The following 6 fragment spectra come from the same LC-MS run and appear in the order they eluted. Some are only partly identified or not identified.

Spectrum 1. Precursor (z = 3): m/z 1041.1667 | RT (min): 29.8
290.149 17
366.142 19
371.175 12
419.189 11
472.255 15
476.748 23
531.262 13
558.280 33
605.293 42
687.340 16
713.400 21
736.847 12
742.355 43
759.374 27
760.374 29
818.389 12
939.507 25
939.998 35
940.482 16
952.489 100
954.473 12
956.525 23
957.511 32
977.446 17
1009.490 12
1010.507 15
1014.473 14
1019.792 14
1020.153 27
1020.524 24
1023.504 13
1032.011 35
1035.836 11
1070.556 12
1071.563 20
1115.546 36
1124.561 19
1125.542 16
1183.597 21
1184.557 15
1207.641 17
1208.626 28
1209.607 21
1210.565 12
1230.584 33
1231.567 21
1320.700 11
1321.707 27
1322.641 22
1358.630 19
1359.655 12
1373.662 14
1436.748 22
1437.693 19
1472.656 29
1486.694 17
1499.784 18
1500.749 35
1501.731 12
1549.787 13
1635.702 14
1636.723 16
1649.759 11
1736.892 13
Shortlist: unidentified
Measured neutral mass: 3120.478 Da

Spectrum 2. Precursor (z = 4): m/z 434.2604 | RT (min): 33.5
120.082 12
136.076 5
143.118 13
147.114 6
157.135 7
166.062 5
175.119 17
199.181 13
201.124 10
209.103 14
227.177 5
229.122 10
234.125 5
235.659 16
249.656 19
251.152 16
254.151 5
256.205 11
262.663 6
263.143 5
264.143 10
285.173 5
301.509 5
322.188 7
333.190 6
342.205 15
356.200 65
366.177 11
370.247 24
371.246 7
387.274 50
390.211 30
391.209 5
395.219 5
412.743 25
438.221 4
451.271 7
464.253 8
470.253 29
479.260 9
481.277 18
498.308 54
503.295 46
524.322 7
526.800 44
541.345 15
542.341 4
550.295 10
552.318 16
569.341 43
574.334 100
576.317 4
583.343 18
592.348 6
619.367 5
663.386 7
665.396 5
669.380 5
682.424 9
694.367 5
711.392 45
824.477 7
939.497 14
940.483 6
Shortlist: {"K(me)LNQALLDLHALGSAR": "90%"}
Mods: methylation on K1 | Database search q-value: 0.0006 | Measured neutral mass: 1733.012 Da
Assigned peaks: 574.334 y6, 356.200 y7^2, 498.308 b4, 503.295 y5, 711.392 y7, 526.800 y10^2, 569.341 b5, 390.211 y4, 470.253 y9^2, 412.743 y8^2, 370.247 b3, 249.656 b4^2, 481.277 b4-NH3, 583.343 y11^2, 175.119 y1, 552.318 b5-NH3, 251.152 internal-LH, 541.345 a5, 342.205 internal-LLD, 209.103 internal-HA, 939.497 y9, 199.181 internal-LL-CO, 366.177 internal-DLH, 256.205 b2, 682.424 b6, 479.260 internal-LDLH, 322.188 internal-LHA, 824.477 y8, 333.190 y3, 665.396 b6-NH3, 227.177 internal-LL, 694.367 y7-NH3, 285.173 b5^2

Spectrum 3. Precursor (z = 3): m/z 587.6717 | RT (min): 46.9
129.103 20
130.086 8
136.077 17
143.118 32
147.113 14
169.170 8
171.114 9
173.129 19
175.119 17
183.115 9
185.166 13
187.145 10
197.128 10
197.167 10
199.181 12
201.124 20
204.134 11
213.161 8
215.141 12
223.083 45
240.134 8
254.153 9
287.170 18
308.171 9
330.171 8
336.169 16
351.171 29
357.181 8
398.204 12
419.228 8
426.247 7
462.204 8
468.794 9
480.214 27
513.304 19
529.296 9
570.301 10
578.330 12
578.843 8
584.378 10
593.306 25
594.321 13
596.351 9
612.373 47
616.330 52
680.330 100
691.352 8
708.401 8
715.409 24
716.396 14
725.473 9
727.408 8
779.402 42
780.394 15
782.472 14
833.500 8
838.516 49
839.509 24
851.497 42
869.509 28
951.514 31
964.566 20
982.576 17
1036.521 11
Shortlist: {"EK(me)IQVLGSLVSLEM(ox)GK": "65%", "E(me)KIQVLGSLVSLEM(ox)GK": "25%", "anything else": "10%"}
The site of the modification is ambiguous.
Measured neutral mass: 1759.993 Da
Assigned peaks for the first candidate: 680.330 y6, 616.330 y12-NH3^2, 612.373 b5, 779.402 y7, 851.497 b8-H2O, 143.118 internal-LG-CO, 351.171 y3, 869.509 b8, 480.214 y4, 201.124 internal-SL, 129.103 y1-H2O, 173.129 internal-SL-CO, 513.304 b4, 287.170 y3-CH4SO, 147.113 y1, 782.472 b7, 185.166 internal-VL-CO, 204.134 y2, 584.378 a5, 171.114 internal-LG, 183.115 internal-SL-H2O, 254.153 b2-H2O, 529.296 y5-CH4SO, 130.086 y1-NH3, 462.204 y4-H2O, 213.161 internal-VL

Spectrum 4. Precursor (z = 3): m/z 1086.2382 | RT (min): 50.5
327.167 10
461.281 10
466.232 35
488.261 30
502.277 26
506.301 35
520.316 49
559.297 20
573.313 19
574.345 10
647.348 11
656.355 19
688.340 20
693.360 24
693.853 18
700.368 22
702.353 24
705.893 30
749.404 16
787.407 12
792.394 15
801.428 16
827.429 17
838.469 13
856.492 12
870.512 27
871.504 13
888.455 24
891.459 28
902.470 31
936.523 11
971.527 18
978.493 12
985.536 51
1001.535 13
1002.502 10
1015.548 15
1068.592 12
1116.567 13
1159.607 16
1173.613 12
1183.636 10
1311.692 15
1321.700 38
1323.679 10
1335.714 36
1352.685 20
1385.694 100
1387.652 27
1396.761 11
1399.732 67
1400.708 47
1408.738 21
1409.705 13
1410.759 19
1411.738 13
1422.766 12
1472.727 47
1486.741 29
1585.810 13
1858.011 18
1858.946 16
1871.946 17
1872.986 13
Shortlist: {"K(me)YTLPPGVDPTQVSSSLSPEGTLTVEAPM(ox)PK": "50%", "K(me)YTLPPGVDPTQVSSSLSPEGTLTVEAP(ox)MPK": "15%", "K(me)YTLPPGVDPTQVSSSLSPEGTLTVEAPMP(ox)K": "15%", "KYTLPPGVD(me)PTQVSSSLSPEGTLTVEAPM(ox)PK": "5%", "anything else": "15%"}
The site of the modification is ambiguous.
Measured neutral mass: 3255.693 Da
Assigned peaks for the first candidate: 1385.694 y13, 985.536 b9, 520.316 b4, 1472.727 y14, 1321.700 y13-CH4SO, 466.232 internal-PPGVD, 705.893 b13^2, 488.261 y4, 870.512 b8, 693.360 y13^2, 888.455 y8, 1408.738 y14-CH4SO, 688.340 y6, 559.297 y5, 1410.759 b13, 656.355 b12^2, 827.429 b16-H2O^2, 1871.946 b18, 1159.607 y11, 749.404 b14^2, 1311.692 b12, 1585.810 y15, 1001.535 y9, 787.407 y7, 647.348 b12-H2O^2, 1183.636 b11, 327.167 internal-PTQ

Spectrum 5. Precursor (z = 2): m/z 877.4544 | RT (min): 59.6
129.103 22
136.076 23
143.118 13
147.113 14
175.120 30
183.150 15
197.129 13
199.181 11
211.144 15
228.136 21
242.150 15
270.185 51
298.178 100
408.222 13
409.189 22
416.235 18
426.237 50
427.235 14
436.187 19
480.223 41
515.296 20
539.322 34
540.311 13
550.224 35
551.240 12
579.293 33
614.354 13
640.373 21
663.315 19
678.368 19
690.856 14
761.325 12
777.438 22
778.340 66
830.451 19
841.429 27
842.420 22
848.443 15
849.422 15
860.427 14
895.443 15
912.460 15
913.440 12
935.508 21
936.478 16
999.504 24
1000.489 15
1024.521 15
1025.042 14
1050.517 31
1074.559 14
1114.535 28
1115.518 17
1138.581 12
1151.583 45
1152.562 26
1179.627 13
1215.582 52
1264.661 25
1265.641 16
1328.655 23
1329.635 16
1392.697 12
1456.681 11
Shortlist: {"(fo)-IGVQLTDSAYVVASM(ox)R": "90%"}
Mods: formylation on the N-terminus and oxidation on M15 | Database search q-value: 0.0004 | Measured neutral mass: 1752.894 Da
Assigned peaks: 298.178 b3, 1215.582 y11, 270.185 a3, 426.237 b4, 1151.583 y11-CH4SO, 480.223 y4, 539.322 b5, 579.293 y5, 175.120 y1, 1114.535 y10, 841.429 y7, 1264.661 y12-CH4SO, 999.504 y9, 1328.655 y12, 136.076 Imm-Y, 409.189 y3, 842.420 b8, 640.373 b6, 228.136 internal-VQ, 515.296 y5-CH4SO, 678.368 y6, 242.150 internal-QL, 912.460 y8, 895.443 b9-H2O, 408.222 b4-H2O, 1456.681 y13

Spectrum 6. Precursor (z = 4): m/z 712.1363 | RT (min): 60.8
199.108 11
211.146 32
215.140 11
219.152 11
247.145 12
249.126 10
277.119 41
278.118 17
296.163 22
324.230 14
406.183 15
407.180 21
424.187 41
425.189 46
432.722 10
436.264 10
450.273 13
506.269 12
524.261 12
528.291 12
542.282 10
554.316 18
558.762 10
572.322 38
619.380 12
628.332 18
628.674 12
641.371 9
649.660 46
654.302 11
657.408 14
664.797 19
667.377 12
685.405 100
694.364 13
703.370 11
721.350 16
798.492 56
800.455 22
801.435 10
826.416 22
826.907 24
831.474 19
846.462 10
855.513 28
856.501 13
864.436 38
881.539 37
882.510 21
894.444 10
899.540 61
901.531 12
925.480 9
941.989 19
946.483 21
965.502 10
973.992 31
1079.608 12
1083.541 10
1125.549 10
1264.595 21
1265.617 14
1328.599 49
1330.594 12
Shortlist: {"K(me2)AGWTIITPPTPIIPDDHPLWM(ox)SSK": "35%", "anything else": "65%"}
Measured neutral mass: 2844.516 Da
Assigned peaks: 685.405 b6, 899.540 b8, 798.492 b7, 1328.599 y11, 649.660 y17^3, 572.322 b5, 864.436 y7, 881.539 b8-H2O, 211.146 b2-NH3, 973.992 y17^2, 296.163 internal-TPP, 826.416 y14^2, 1264.595 y11-CH4SO, 882.510 b8-NH3, 941.989 y17-CH4SO^2, 664.797 y11^2, 554.316 b5-H2O, 721.350 y12^2, 657.408 a6, 324.230 internal-PII, 450.273 b8^2, 856.501 b16-H2O^2, 215.140 internal-TI, 654.302 y5, 199.108 internal-TP, 432.722 y7^2, 558.762 y9^2, 925.480 y16^2

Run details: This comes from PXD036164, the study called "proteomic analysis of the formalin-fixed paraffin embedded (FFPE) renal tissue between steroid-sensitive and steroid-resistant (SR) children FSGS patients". Sample source (organism): Homo sapiens. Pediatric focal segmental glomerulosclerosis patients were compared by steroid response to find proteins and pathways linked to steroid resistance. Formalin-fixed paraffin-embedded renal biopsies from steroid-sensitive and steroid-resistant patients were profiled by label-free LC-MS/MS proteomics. Digestion protease: trypsin. Run on Q Exactive HF, fragmented with HCD.